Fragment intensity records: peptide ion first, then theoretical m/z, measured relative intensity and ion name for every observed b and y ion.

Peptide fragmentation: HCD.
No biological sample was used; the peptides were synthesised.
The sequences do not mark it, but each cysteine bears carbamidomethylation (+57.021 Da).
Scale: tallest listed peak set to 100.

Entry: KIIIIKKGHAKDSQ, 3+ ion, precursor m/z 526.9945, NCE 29
[
peak 147.0764 7 (y1)
peak 234.1084 4 (y2)
peak 242.1863 8 (b2)
peak 343.1668 2 (y6^2)
peak 355.2704 4 (b3)
peak 371.6776 3 (y7^2)
peak 419.3178 3 (b7^2)
peak 435.7250 6 (y8^2)
peak 468.3544 3 (b4)
peak 477.2303 3 (y4)
peak 499.7725 6 (y9^2)
peak 548.2675 5 (y5)
peak 551.8766 2 (b10^2)
peak 556.3146 14 (y10^2)
peak 581.4385 2 (b5)
peak 612.8566 28 (y11^2)
peak 669.3986 100 (y12^2)
peak 673.4376 4 (b12^2)
peak 685.3264 3 (y6)
peak 709.5334 3 (b6)
peak 716.9536 7 (b13^2)
peak 725.9407 47 (y13^2)
peak 742.3478 9 (y7)
peak 870.4428 6 (y8)
peak 998.5378 4 (y9)
peak 1111.6218 3 (y10)
]

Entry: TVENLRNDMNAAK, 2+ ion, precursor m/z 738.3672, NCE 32
[
peak 147.1128 100 (y1)
peak 201.1234 61 (b2)
peak 218.1499 83 (y2)
peak 289.1870 42 (y3)
peak 403.2299 15 (y4)
peak 444.2089 6 (b4)
peak 471.7356 10 (b8^2)
peak 534.2704 40 (y5)
peak 537.2559 6 (b9^2)
peak 557.2930 5 (b5)
peak 573.7878 23 (y10^2)
peak 594.2773 45 (b10^2)
peak 629.7959 45 (b11^2)
peak 638.3091 36 (y11^2)
peak 687.8433 5 (y12^2)
peak 713.3940 14 (b6)
peak 763.3403 8 (y7)
peak 827.4370 5 (b7)
peak 919.4414 5 (y8)
peak 942.4639 92 (b8)
peak 1073.5044 45 (b9)
peak 1187.5474 50 (b10)
peak 1258.5845 78 (b11)
peak 1275.6110 30 (y11)
peak 1329.6216 72 (b12)
]

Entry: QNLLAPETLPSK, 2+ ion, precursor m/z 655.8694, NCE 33
[
peak 147.1128 8 (y1)
peak 234.1448 11 (y2)
peak 243.1088 43 (b2)
peak 331.1976 100 (y3)
peak 356.1928 34 (b3)
peak 386.2160 11 (y7^2)
peak 421.7346 1 (y8^2)
peak 444.2816 11 (y4)
peak 469.2769 3 (b4)
peak 540.3140 3 (b5)
peak 545.3293 14 (y5)
peak 674.3719 4 (y6)
peak 771.4247 90 (y7)
peak 842.4618 52 (y8)
peak 955.5459 25 (y9)
peak 1068.6299 13 (y10)
peak 1182.6729 2 (y11)
]

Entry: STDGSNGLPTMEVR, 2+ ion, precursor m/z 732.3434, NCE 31
[
peak 175.1190 5 (y1)
peak 189.0870 4 (b2)
peak 274.1874 8 (y2)
peak 304.1139 1 (b3)
peak 361.1354 2 (b4)
peak 403.2299 3 (y3)
peak 534.2704 2 (y4)
peak 619.2318 2 (b7)
peak 635.3181 2 (y5)
peak 732.3709 100 (y6)
peak 845.4550 6 (y7)
peak 902.4764 16 (y8)
peak 1016.5193 11 (y9)
peak 1103.5514 5 (y10)
peak 1160.5729 6 (y11)
peak 1275.5997 5 (y12)
]

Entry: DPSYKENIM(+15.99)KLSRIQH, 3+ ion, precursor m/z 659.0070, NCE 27
[
peak 156.0768 100 (y1)
peak 213.0870 17 (b2)
peak 300.1190 17 (b3)
peak 514.7871 17 (y8^2)
peak 628.3506 17 (y10^2)
peak 640.3525 42 (y5)
peak 668.3343 8 (b11^2)
peak 692.8719 25 (y11^2)
peak 753.4366 33 (y6)
peak 756.9194 50 (y12^2)
peak 838.4510 42 (y13^2)
peak 881.5316 17 (y7)
peak 881.9670 50 (y14^2)
peak 910.4722 33 (b15^2)
]

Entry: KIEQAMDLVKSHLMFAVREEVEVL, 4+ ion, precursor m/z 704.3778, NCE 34
[
peak 132.1019 93 (y1)
peak 231.1703 31 (y2)
peak 242.1863 8 (b2)
peak 371.2289 6 (b3)
peak 460.9150 3 (b12^3)
peak 498.6097 3 (b13^3)
peak 499.2875 3 (b4)
peak 570.3246 4 (b5)
peak 622.3394 4 (b11^2)
peak 690.8688 24 (b12^2)
peak 701.3651 4 (b6)
peak 747.4109 21 (b13^2)
peak 786.0766 31 (b20^3)
peak 786.4161 41 (y13^2)
peak 812.9311 11 (b14^2)
peak 816.3920 11 (b7)
peak 819.0994 31 (b21^3)
peak 862.1136 100 (b22^3)
peak 873.4677 1 (y7)
peak 886.4653 6 (b15^2)
peak 895.1364 8 (b23^3)
peak 896.1363 6 (y23^3)
peak 921.9839 4 (b16^2)
peak 929.4761 6 (b8)
peak 971.5181 3 (b17^2)
peak 972.5360 3 (y8)
peak 1028.5444 7 (b9)
peak 1158.6082 3 (y20^2)
peak 1178.6112 3 (b20^2)
peak 1292.6667 10 (b22^2)
]

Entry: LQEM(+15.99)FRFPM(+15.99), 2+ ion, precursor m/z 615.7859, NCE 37
[
peak 166.0532 29 (y1)
peak 242.1499 58 (b2)
peak 263.1060 100 (y2)
peak 371.1925 16 (b3)
peak 410.1744 20 (y3)
peak 566.2755 44 (y4)
peak 713.3439 44 (y5)
peak 821.3975 14 (b6)
peak 860.3793 20 (y6)
peak 968.4658 5 (b7)
peak 989.4219 34 (y7)
peak 1117.4805 3 (y8)
]

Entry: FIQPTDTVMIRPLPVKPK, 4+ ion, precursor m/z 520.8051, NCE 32
[
peak 147.1128 6 (y1)
peak 244.1656 76 (y2)
peak 261.1598 24 (b2)
peak 284.6945 5 (y5^2)
peak 372.2605 7 (y3)
peak 389.2183 24 (b3)
peak 393.5862 4 (y10^3)
peak 426.6090 2 (y11^3)
peak 467.8135 6 (y8^2)
peak 471.3289 2 (y4)
peak 486.2711 2 (b4)
peak 524.3555 25 (y9^2)
peak 564.6674 40 (y15^3)
peak 568.3817 12 (y5)
peak 587.3188 1 (b5)
peak 589.8757 100 (y10^2)
peak 639.4100 30 (y11^2)
peak 689.9338 22 (y12^2)
peak 702.3457 4 (b6)
peak 747.4473 27 (y13^2)
peak 778.5186 5 (y7)
peak 797.9711 24 (y14^2)
peak 803.3934 6 (b7)
peak 846.4975 3 (y15^2)
]

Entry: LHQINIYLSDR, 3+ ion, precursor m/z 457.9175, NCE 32
[
peak 175.1190 32 (y1)
peak 245.6346 2 (y4^2)
peak 251.1503 20 (b2)
peak 290.1459 5 (y2)
peak 303.6715 5 (b5^2)
peak 327.1663 3 (y5^2)
peak 360.2136 2 (b6^2)
peak 377.1779 57 (y3)
peak 379.2088 30 (b3)
peak 490.2620 100 (y4)
peak 492.2929 14 (b4)
peak 606.3358 50 (b5)
peak 653.3253 56 (y5)
peak 719.4199 35 (b6)
peak 766.4094 7 (y6)
peak 882.4832 3 (b7)
]

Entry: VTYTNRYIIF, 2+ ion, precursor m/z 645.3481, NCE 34
[
peak 166.0863 42 (y1)
peak 201.1234 62 (b2)
peak 279.1703 36 (y2)
peak 356.2130 3 (y5^2)
peak 368.1928 10 (b6^2)
peak 449.7245 7 (b7^2)
peak 506.2665 4 (b8^2)
peak 711.4188 5 (y5)
peak 735.3784 28 (b6)
peak 825.4617 19 (y6)
peak 898.4418 55 (b7)
peak 926.5094 55 (y7)
peak 1011.5258 100 (b8)
peak 1089.5728 94 (y8)
peak 1124.6099 20 (b9)
peak 1190.6205 37 (y9)
]

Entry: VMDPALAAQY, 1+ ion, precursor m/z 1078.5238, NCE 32
[
peak 231.1162 7 (b2)
peak 310.1397 21 (y2)
peak 346.1431 52 (b3)
peak 381.1768 8 (y3)
peak 443.1959 13 (b4)
peak 452.2140 6 (y4)
peak 514.2330 66 (b5)
peak 565.2980 9 (y5)
peak 627.3171 97 (b6)
peak 698.3542 100 (b7)
peak 733.3879 28 (y7)
peak 769.3913 54 (b8)
peak 897.4499 12 (b9)
]

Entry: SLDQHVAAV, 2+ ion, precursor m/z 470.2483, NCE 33
[
peak 118.0863 100 (y1)
peak 189.1234 66 (y2)
peak 201.1234 64 (b2)
peak 260.1605 3 (y3)
peak 291.1375 5 (b5^2)
peak 316.1503 8 (b3)
peak 340.6718 8 (b6^2)
peak 359.2289 2 (y4)
peak 376.1903 4 (b7^2)
peak 426.7323 2 (y8^2)
peak 444.2089 5 (b4)
peak 496.2878 25 (y5)
peak 581.2678 83 (b5)
peak 624.3464 9 (y6)
peak 680.3362 61 (b6)
peak 739.3734 43 (y7)
peak 751.3734 62 (b7)
peak 822.4105 27 (b8)
peak 852.4574 2 (y8)
]

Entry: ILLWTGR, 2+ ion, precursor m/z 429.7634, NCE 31
[
peak 175.1190 7 (y1)
peak 227.1754 32 (b2)
peak 232.1404 3 (y2)
peak 260.1373 1 (y4^2)
peak 333.1881 18 (y3)
peak 340.2595 1 (b3)
peak 519.2674 48 (y4)
peak 632.3515 100 (y5)
peak 745.4355 25 (y6)
]

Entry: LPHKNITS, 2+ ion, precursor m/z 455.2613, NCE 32
[
peak 106.0499 12 (y1)
peak 207.0975 36 (y2)
peak 211.1441 18 (b2)
peak 295.6741 4 (b5^2)
peak 348.2030 7 (b3)
peak 350.1928 52 (y6^2)
peak 352.2161 3 (b6^2)
peak 398.7192 100 (y7^2)
peak 402.7400 8 (b7^2)
peak 562.3195 24 (y5)
peak 590.3409 24 (b5)
peak 699.3784 46 (y6)
peak 703.4250 10 (b6)
peak 796.4312 19 (y7)
peak 804.4727 2 (b7)
]